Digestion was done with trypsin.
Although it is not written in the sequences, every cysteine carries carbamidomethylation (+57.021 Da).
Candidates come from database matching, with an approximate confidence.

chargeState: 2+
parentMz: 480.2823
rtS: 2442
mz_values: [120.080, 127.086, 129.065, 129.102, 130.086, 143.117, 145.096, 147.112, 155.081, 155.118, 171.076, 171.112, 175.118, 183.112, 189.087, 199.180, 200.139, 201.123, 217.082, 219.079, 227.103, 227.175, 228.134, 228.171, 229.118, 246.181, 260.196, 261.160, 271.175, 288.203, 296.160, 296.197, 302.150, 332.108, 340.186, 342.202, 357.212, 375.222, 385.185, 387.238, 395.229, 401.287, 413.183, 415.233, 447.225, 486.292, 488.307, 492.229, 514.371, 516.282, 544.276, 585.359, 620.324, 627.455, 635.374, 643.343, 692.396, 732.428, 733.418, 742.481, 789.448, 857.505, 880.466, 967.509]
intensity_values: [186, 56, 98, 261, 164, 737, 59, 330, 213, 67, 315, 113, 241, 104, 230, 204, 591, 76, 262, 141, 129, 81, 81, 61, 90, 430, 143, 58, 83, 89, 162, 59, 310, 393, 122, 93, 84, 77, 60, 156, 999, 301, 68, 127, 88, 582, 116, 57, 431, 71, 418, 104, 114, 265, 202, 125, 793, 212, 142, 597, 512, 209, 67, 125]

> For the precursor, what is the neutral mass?
Taking the proton mass 1.00728 off the m/z and then multiplying by 2 gives 958.550 Da.

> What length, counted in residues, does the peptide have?
Length: 9 residues.

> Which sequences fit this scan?
GLPGFIEVK (99%)

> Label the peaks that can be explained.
{"120.080": "imm F", "129.102": "y1-H2O", "130.086": "y1-NH3", "143.117": "a2", "147.112": "y1", "171.112": "b2", "228.171": "y2-H2O", "246.181": "y2", "302.150": "internal PGF", "357.212": "y3-H2O", "375.222": "y3", "395.229": "y7(2+)", "415.233": "internal LPGF", "447.225": "internal GFIE", "488.307": "y4", "544.276": "internal PGFIE", "635.374": "y5", "643.343": "internal PGFIEV", "692.396": "y6", "789.448": "y7"}
Likely also present: LLDMSFIKDTEK [z=3] - b2 227.175, b3 342.202, y4 492.229, y5 620.324, y8 967.509